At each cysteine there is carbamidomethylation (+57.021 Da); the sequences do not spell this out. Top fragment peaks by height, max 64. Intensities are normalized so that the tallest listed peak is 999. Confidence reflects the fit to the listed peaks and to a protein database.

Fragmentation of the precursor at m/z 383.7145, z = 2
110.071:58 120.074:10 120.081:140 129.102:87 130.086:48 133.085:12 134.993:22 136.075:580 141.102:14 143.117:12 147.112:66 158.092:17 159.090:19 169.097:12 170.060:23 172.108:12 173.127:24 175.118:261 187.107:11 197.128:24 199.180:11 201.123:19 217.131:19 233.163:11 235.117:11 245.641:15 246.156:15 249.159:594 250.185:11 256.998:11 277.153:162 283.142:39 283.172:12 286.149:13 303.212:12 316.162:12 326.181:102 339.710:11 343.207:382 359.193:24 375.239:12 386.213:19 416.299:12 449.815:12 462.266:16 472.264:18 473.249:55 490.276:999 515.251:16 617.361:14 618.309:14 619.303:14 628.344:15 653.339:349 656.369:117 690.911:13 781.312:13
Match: LYFPAR
How sure: near certain, 99%
Monoisotopic mass: 765.4174 Da
Error: -3.8 ppm
Share of listed intensity explained: 80%
Bond coverage: 5 of 5
From protein: BTB/POZ domain-containing protein 9 (BTBD9, Q96Q07)
Residues: 377-382
Measured neutral mass: 765.414 Da
Order taken from the database: none
Interpreted peaks:
| m/z | ion |
|---|---|
| 490.276 | y4 |
| 249.159 | a2 |
| 136.075 | Imm-Y |
| 343.207 | y3 |
| 653.339 | y5 |
| 175.118 | y1 |
| 277.153 | b2 |
| 120.081 | Imm-F |
| 326.181 | y3-NH3 |
| 473.249 | y4-NH3 |
| 472.264 | y4-H2O |
| 158.092 | y1-NH3 |
| 245.641 | y4^2 |
| 246.156 | y2 |
| 141.102 | int. PA-CO |
| 169.097 | int. PA |
| 316.162 | int. FPA |

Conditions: Species of origin: Homo sapiens. Digestion enzyme: trypsin. The fragmentation method was HCD.